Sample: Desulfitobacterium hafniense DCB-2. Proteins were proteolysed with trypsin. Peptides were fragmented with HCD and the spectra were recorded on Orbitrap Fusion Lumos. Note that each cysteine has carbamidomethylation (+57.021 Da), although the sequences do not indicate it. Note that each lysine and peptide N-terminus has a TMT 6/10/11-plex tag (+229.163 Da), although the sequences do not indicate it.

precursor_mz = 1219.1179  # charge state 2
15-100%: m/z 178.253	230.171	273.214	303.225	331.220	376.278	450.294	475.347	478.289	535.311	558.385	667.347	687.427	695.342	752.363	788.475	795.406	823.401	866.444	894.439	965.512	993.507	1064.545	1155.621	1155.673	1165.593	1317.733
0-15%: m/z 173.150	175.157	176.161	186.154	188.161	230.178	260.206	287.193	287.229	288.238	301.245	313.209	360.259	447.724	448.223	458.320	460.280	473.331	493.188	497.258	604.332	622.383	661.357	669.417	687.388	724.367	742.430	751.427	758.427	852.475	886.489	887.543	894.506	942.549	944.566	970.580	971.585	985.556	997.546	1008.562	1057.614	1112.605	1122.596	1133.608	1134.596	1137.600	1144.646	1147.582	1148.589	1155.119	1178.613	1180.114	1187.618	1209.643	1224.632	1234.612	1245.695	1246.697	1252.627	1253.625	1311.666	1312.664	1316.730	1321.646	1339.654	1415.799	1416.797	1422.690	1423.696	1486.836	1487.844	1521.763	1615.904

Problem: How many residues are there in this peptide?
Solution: The peptide is 19 residues long.

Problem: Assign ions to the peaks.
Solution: 376.278 y1, 475.347 y2, 622.383 y3, 751.427 y4, 852.475 y5, 331.220 b1, 478.289 b2, 535.311 b3, 695.342 b4, 752.363 b5, 823.401 b6, 894.439 b7, 993.507 b8, 1064.545 b9, 1165.593 b10, 1252.627 b11, 1339.654 b12, 458.320 y2-NH3, 558.385 y3-CH4SO, 687.427 y4-CH4SO, 788.475 y5-CH4SO, 887.543 y6-CH4SO, 460.280 b2-H2O, 1147.582 b10-H2O, 1234.612 b11-H2O, 1321.646 b12-H2O, 1422.690 b13-CH4SO, 1521.763 b14-CH4SO, 303.225 a1, 450.294 a2, 667.347 a4, 724.367 a5, 795.406 a6, 866.444 a7, 965.512 a8, 1137.600 a10, 1224.632 a11, 1311.666 a12, 230.171 cleaved tag, 1312.664 a12 iso1

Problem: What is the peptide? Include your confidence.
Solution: TFGCGAAVATSSM[Oxidation]VTEM[Oxidation]VK, 99%

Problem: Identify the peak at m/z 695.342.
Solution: m/z 695.342 corresponds to b4, i.e. the first 4 residues (TFGC), charge 1+.